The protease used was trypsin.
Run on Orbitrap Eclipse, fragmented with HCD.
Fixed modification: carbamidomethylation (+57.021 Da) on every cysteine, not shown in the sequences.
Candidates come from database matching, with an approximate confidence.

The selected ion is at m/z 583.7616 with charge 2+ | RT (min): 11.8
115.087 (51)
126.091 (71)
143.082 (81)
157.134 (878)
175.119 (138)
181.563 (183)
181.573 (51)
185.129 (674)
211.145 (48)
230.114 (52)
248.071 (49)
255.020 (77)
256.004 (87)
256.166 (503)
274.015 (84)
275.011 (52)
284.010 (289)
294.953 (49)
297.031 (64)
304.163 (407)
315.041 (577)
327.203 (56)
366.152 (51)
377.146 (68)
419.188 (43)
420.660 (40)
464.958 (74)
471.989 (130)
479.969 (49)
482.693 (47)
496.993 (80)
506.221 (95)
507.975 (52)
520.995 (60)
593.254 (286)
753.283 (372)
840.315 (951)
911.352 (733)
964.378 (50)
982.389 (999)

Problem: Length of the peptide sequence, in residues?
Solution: 11 amino acid residues.

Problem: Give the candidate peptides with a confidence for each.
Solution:
* ALAASCSSDER [99%]

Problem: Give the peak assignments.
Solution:
- 115.09: internal AA-CO
- 143.08: internal AA
- 157.13: a2
- 175.12: y1
- 185.13: b2
- 230.11: internal AAS
- 248.07: internal SC
- 256.17: b3
- 304.16: y2
- 327.20: b4
- 377.15: y6 2+
- 419.19: y3
- 420.66: y7 2+
- 482.69: y9-H2O 2+
- 506.22: y4
- 593.25: y5
- 753.28: y6
- 840.32: y7
- 911.35: y8
- 964.38: y9-H2O
- 982.39: y9

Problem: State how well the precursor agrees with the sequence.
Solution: Calculated m/z: 583.7590; error: +4.5 ppm.

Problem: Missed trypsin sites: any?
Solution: No site was missed.